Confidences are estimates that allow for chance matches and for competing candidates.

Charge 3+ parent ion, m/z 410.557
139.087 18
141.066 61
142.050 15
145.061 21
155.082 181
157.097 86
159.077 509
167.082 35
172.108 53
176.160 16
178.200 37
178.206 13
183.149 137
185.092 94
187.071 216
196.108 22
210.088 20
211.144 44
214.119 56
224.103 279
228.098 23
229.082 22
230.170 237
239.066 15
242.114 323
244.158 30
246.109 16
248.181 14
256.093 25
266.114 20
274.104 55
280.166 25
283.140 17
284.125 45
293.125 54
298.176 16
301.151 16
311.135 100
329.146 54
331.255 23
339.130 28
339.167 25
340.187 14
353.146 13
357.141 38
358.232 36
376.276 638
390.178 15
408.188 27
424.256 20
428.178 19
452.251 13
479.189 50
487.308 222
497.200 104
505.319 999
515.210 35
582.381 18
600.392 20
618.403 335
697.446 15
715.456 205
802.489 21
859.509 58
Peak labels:
- 376.276: y_1 +K[+229.1629]
- 505.319: y_2 +E
- 618.403: y_3 +L
- 715.456: y_4 +P
- 358.232: y_4++
- 802.489: y_5 +S
- 859.509: y_6 +G
- 187.071: b_2 +DA
- 274.104: b_3 +S
- 428.178: b_5 +PG
- 515.210: b_6 +S
- 487.308: y_2-H2O
- 244.158: y_2-H2O++
- 600.392: y_3-H2O
- 697.446: y_4-H2O
- 256.093: b_3-H2O
- 353.146: b_4-H2O
- 497.200: b_6-H2O
- 159.077: a_2
- 246.109: a_3
- 145.061: internal GS
- 155.082: internal PG
- 157.097: internal SP-CO
- 167.082: internal SP-H2O
- 183.149: internal PL-CO
- 185.092: internal SP
- 211.144: internal PL
- 224.103: internal SPG-H2O
- 242.114: internal SPG
- 280.166: internal SPL-H2O
- 298.176: internal SPL
- 329.146: internal SPGS
- 339.167: internal PGSP
- 340.187: internal PLE
- 452.251: internal PGSPL
- 230.170: cleaved tag
Proposed sequence: DASPGSPLEK[+229.1629], 99%
Mods: a TMT 6/10/11-plex tag on K10 | Formula: C50[13C]4H89N12[15N]O19 | Share of listed intensity explained: 86% | Bonds covered: 8 of 9 | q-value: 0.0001 | Protein match: Hydroxymethylglutaryl-CoA synthase, mitochondrial (Hmgcs2, P54869) | Position in protein: 428-437 | Measured neutral mass: 1228.649 Da

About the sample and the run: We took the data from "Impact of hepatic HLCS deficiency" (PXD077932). The origin of the sample is Mus musculus. Digestion: trypsin. The measurements used Orbitrap Fusion Lumos as the mass spectrometer and HCD for fragmentation.